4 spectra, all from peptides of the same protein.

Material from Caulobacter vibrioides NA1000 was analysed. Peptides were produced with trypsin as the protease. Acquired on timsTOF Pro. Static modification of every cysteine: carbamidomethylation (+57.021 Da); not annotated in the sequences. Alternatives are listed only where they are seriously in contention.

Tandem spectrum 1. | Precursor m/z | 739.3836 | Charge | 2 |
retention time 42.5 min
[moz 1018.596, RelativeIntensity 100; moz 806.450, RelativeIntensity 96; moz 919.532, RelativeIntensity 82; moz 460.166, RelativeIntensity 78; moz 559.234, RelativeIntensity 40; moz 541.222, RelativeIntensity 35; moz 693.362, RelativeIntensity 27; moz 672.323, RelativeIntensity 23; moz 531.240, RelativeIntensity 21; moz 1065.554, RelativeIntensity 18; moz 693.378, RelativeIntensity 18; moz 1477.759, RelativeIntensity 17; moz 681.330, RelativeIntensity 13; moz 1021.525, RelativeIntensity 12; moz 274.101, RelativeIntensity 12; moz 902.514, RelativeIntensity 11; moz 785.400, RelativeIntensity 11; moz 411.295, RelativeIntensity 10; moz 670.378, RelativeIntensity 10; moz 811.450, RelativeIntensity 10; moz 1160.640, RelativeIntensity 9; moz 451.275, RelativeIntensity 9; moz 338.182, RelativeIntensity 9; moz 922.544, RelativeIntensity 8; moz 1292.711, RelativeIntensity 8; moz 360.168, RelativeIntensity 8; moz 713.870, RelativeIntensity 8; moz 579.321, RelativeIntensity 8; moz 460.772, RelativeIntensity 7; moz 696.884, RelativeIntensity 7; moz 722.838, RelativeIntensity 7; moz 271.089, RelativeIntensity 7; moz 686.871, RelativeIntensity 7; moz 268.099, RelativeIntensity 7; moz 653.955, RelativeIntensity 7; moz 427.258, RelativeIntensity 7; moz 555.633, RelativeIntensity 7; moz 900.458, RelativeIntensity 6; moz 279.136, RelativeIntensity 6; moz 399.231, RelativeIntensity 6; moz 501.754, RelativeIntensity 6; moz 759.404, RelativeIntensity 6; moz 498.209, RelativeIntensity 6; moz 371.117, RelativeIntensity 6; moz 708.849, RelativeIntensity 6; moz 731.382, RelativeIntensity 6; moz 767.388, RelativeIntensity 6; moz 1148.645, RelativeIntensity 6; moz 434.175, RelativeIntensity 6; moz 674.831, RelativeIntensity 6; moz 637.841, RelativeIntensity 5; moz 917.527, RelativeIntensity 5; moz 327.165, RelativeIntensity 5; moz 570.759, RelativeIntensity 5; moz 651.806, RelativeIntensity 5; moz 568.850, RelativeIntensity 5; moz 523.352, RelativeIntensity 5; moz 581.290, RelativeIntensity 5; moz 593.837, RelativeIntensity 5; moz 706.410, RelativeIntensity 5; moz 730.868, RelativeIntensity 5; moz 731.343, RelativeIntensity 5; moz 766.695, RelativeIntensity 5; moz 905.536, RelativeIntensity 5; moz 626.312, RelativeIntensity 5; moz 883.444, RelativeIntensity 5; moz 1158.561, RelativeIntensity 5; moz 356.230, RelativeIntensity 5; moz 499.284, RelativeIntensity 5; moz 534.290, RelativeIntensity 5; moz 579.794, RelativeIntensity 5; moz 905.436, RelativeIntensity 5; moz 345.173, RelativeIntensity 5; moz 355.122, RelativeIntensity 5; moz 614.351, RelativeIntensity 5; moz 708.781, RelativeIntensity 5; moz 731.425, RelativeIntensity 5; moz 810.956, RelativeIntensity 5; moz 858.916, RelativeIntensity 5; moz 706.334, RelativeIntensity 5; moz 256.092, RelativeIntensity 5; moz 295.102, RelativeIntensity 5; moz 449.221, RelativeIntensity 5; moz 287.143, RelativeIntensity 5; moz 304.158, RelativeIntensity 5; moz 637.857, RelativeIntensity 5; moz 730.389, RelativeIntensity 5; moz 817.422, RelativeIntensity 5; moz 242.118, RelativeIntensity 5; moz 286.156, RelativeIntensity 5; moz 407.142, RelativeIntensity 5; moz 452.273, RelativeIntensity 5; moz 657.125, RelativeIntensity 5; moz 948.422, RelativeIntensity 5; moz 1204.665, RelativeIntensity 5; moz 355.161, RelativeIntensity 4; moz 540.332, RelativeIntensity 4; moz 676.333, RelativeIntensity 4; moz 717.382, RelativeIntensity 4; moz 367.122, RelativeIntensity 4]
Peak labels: 338.18: y_2+; 579.32: y_4+; 693.36: y_5+; 806.45: y_6+; 919.53: y_7+; 1018.60: y_8+; 1204.67: y_10+; 274.10: b_3+; 460.17: b_5+; 559.23: b_6+; 672.32: b_7+; 785.40: b_8+; 676.33: y_5-NH3+; 902.51: y_7-NH3+; 593.84: y_10-H2O++; 637.84: y_11-NH3++; 256.09: b_3-H2O+; 541.22: b_6-H2O+; 767.39: b_8-H2O+; 531.24: a_6+; 730.87: p-NH3++; 1477.76: p+
Sequence: DASGEVILNQLYR
ID confidence: confident, 99%

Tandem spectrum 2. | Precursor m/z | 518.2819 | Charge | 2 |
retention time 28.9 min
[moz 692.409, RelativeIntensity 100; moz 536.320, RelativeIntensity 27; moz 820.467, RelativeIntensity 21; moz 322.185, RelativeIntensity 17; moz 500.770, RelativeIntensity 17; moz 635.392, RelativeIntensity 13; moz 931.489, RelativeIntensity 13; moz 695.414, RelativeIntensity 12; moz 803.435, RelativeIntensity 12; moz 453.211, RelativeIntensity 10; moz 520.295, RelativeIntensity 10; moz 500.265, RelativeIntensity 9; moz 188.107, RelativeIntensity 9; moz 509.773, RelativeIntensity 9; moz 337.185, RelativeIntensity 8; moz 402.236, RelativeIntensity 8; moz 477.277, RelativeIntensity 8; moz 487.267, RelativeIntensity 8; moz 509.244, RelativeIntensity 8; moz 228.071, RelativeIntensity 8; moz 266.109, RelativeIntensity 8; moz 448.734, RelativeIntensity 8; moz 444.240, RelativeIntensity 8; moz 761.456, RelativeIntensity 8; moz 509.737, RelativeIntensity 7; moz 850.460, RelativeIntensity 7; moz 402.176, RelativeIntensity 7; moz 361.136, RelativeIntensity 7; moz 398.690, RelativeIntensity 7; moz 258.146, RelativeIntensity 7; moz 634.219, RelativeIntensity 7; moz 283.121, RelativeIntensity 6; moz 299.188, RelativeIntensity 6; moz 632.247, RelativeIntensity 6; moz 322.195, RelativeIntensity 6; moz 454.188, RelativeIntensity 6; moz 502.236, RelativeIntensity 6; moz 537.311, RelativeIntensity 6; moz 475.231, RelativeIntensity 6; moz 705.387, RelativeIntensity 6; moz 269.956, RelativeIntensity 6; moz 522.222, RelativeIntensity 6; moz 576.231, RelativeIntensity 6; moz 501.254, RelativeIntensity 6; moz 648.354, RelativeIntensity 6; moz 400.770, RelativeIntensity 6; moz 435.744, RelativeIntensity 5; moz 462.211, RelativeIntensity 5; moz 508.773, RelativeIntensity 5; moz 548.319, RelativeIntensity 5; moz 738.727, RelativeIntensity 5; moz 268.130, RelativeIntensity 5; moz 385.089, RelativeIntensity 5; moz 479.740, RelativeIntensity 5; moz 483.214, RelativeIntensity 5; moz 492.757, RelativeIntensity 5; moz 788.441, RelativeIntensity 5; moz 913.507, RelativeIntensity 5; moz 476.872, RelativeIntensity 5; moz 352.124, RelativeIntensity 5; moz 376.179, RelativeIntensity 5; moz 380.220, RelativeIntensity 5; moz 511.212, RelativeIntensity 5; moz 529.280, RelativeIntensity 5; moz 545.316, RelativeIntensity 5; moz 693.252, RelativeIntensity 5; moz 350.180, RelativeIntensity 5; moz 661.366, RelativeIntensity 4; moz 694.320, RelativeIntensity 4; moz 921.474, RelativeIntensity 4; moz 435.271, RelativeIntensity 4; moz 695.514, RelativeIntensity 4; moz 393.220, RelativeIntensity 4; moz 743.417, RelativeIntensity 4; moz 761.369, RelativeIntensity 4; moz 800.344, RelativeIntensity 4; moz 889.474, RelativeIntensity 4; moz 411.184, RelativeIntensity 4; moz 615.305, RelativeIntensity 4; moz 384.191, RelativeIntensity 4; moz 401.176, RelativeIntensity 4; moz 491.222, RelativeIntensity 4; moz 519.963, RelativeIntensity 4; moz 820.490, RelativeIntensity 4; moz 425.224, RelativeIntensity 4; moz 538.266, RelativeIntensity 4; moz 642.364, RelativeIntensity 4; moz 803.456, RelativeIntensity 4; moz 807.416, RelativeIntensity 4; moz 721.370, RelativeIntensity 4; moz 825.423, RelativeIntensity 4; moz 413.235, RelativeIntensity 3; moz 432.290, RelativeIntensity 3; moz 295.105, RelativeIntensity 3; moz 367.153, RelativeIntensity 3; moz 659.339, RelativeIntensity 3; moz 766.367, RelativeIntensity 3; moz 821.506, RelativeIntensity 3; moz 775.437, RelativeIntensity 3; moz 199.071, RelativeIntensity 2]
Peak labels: 322.19: y_2+; 435.27: y_3+; 536.32: y_4+; 635.39: y_5+; 692.41: y_6+; 820.47: y_7+; 401.18: b_4+; 803.44: y_7-NH3+; 199.07: b_2-NH3+; 483.21: b_5-NH3+; 509.77: p-NH3++; 258.15: int. GVT
Sequence: NTQGVTIFR
ID confidence: confident, 99%

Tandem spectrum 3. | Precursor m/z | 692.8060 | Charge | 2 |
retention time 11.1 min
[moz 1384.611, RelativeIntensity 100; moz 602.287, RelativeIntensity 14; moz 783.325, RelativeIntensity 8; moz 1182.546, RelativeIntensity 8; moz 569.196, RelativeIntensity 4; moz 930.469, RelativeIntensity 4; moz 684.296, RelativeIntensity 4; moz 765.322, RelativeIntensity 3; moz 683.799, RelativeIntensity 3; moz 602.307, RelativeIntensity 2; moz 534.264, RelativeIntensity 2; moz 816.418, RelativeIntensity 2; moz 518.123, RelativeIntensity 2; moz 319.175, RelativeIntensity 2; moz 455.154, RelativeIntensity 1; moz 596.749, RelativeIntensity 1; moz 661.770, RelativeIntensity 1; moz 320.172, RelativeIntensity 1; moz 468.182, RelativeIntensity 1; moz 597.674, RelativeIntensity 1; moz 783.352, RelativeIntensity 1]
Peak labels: 319.18: y_3+; 602.29: y_6+; 816.42: y_8+; 930.47: y_9+; 534.26: y_10++; 1182.55: y_11+; 455.15: b_4+; 569.20: b_5+; 783.33: b_7+; 765.32: b_7-H2O+; 596.75: b_12-H2O++; 683.80: p-H2O++; 684.30: p-NH3++; 1384.61: p+; 468.18: int. DHNT
Sequence: SDDHNTIPADGSR
ID confidence: confident, 99%

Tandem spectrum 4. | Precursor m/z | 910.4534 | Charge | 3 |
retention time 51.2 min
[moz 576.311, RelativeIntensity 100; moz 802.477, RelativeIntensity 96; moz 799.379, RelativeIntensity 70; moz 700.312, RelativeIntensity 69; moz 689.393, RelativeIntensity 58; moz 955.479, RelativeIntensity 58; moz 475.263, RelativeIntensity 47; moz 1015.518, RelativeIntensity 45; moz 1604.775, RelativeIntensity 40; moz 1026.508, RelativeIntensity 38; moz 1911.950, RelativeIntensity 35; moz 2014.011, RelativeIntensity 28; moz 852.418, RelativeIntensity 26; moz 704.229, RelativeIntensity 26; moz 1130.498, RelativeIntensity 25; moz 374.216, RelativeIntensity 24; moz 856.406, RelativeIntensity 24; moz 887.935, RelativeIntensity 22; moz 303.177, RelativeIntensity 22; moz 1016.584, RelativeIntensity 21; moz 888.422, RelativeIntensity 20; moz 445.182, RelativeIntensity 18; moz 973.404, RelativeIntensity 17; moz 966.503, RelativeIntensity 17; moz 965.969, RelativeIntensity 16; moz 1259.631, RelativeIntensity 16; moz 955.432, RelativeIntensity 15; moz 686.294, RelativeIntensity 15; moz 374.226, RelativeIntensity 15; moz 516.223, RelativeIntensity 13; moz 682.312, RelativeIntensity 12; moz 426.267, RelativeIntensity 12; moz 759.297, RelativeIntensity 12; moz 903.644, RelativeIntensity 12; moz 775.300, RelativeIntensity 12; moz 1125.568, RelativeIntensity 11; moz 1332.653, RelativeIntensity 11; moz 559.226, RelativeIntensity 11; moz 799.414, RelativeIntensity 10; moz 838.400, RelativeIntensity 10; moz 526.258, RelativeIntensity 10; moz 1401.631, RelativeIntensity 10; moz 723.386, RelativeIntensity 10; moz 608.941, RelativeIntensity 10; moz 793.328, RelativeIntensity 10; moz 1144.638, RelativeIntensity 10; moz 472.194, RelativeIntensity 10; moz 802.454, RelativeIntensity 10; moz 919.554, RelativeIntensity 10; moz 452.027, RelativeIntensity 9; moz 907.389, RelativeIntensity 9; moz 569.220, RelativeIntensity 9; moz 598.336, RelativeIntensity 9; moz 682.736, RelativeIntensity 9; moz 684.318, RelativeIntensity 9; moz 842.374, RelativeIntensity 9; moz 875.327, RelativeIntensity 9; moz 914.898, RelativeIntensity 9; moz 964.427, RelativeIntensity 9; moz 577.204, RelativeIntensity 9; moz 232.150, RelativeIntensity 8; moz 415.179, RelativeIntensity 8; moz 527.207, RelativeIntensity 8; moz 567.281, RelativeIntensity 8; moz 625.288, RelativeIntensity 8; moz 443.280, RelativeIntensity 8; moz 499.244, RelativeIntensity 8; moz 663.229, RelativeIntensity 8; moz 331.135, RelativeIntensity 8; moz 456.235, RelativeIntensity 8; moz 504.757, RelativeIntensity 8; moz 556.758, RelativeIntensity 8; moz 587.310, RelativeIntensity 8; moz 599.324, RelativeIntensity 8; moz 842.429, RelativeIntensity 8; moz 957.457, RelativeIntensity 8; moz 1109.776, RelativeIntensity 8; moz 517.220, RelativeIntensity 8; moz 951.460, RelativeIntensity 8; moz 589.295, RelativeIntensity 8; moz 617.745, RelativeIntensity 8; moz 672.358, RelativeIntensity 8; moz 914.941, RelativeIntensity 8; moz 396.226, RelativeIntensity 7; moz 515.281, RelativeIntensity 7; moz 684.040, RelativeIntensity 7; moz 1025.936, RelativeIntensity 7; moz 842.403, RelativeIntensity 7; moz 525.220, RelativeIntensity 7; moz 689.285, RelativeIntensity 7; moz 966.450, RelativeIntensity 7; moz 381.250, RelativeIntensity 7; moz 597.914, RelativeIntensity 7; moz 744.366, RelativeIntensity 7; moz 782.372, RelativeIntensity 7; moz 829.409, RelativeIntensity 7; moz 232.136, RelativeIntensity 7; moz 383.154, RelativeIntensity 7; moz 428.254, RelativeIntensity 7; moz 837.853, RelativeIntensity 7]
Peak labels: 303.18: y_3+; 374.22: y_4+; 475.26: y_5+; 576.31: y_6+; 689.39: y_7+; 802.48: y_8+; 1016.58: y_10+; 1144.64: y_11+; 1604.78: y_15+; 852.42: y_16++; 887.94: y_17++; 965.97: y_19++; 1015.52: y_20++; 415.18: b_4+; 700.31: b_7+; 799.38: b_8+; 856.41: b_9+; 955.48: b_10+; 1026.51: b_11+; 1125.57: b_12+; 672.36: y_7-NH3+; 957.46: y_19-NH3++; 569.22: b_6-H2O+; 682.31: b_7-H2O+; 838.40: b_9-H2O+; 445.18: int. AVCN
Sequence: LDEGDGIVGVAVCNADQDVLLTTAAGR
ID confidence: confident, 99%

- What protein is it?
  DNA gyrase subunit A (gyrA, A0A0H3C8L4).

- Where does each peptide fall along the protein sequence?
  SDDHNTIPADGSR (2-14), DASGEVILNQLYR (318-330), LDEGDGIVGVAVCNADQDVLLTTAAGR (679-705), NTQGVTIFR (879-887).

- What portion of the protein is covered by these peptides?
  Coverage 7% (62/919 residues).